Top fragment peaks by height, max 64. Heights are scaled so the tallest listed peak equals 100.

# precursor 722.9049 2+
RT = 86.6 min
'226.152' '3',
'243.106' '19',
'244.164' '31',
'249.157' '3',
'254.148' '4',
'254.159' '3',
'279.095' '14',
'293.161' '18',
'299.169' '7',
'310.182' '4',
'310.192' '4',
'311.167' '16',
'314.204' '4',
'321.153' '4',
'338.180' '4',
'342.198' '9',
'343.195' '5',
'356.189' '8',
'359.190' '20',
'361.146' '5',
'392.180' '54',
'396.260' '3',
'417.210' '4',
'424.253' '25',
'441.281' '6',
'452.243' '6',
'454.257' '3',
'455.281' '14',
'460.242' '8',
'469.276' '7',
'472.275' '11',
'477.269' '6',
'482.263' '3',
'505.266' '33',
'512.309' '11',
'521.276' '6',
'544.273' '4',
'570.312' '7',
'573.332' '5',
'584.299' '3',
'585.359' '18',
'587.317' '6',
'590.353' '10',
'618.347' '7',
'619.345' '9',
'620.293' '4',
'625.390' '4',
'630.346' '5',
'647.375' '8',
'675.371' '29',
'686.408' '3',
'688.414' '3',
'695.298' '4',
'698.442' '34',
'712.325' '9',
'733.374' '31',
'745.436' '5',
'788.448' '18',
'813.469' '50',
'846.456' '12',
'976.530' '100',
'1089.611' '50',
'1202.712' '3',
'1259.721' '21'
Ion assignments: 243.11 = b3, 244.16 = y2, 279.10 = internal YD, 299.17 = internal QGL, 338.18 = b4-H2O, 342.20 = internal DLI, 356.19 = b4, 359.19 = y3, 392.18 = internal LYD, 441.28 = a5, 452.24 = b5-NH3, 455.28 = internal DLIL, 469.28 = b5, 472.28 = y4, 505.27 = internal LLYD, 585.36 = y5, 698.44 = y6, 813.47 = y7, 976.53 = y8, 1089.61 = y9, 1259.72 = y11
Candidates:
#1 GQGLLYDLILDPK (0.99)
Chemical formula: C67H109N15O20
Theoretical neutral mass: 1443.7973 Da
Matched intensity: 61%
Cleavages seen: 10 of 12
Source protein: Liver-enriched gene 1, tandem duplicate 1 (leg1.1, A0A6P6M1F4)
Protein positions: 332-344
Observed mass: 1443.795 Da
Residues whose order the peaks leave open: G1-Q2, P12-K13

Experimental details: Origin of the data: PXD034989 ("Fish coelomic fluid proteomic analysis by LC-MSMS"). Protease: trypsin. Instrument of acquisition: timsTOF Pro.